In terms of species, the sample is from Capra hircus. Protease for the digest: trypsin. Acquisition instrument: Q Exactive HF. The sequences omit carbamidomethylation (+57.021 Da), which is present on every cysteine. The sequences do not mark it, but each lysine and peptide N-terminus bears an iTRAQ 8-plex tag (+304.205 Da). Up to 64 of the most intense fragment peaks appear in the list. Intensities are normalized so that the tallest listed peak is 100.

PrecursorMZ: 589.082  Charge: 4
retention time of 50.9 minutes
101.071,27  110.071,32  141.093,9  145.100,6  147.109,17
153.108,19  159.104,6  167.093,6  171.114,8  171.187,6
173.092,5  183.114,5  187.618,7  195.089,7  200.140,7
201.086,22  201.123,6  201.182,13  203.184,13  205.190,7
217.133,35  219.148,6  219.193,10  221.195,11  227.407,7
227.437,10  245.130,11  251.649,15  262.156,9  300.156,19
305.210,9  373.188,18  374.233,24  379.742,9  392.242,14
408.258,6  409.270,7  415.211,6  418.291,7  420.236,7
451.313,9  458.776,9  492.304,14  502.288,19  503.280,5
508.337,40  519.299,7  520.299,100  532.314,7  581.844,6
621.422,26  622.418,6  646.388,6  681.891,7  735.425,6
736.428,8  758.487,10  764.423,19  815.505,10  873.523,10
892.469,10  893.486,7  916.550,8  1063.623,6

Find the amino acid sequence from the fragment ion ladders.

In neutral form, the 4+ precursor at m/z 589.082 has a mass of 2352.299 Da.

y ladder, read from the C-terminal end, beginning with water plus a proton (19.018):
y1 451.313: +432.295 = K(+304.21)
y2 508.337: +57.024 = G
y3 621.422: +113.085 = L/I
y4 758.487: +137.065 = H
y5 815.505: +57.018 = G
y6 916.550: +101.045 = T
y7 1063.623: +147.073 = F
MH+ minus the last y ion: 1289.68 = a stretch of undetermined residues

b series, read from the N-terminus, starting from a proton (1.007):
b1 392.242: +391.235 = S with the terminal +304.21
b2 520.299: +128.057 = Q
b4 764.423: +244.124 = a mass that would fit F + P, or L/I + M
b5 892.469: +128.046 = Q

The complement of y 1063.623 lies 398.22 from b 892.469: a stretch of undetermined residues

Putting the steps together: SQ[244.124]Q[398.22]FTGHLGK. This is not a full sequence. L stands for leucine or isoleucine, which have the same mass.

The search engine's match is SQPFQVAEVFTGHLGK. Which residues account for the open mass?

244.124 = PF (calculated 244.121)
398.22 = VAEV (calculated 398.217)
Whole peptide: calculated 2352.305 Da, measured 2352.299.

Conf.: firm, 99%
Peak identities: 520.299 = b2, 508.337 = y2, 217.133 = int PF-CO, 110.071 = imm(H), 101.071 = imm(Q), 621.422 = y3, 201.086 = int AE, 300.156 = int VAE, 764.423 = b4, 502.288 = b2-H2O, 373.188 = int QPF, 492.304 = a2, 392.242 = b1, 245.130 = int PF, 815.505 = y5, 892.469 = b5, 758.487 = y4, 458.776 = y6++, 305.210 = cleaved tag, 451.313 = y1, 379.742 = y4++, 916.550 = y6, 171.114 = int VA, 736.428 = a4, 532.314 = y7++, 681.891 = y10++, 195.089 = int GH, 1063.623 = y7, 167.093 = int GH-CO, 581.844 = y8++, 408.258 = y5++, 173.092 = int AE-CO, 503.280 = b2-NH3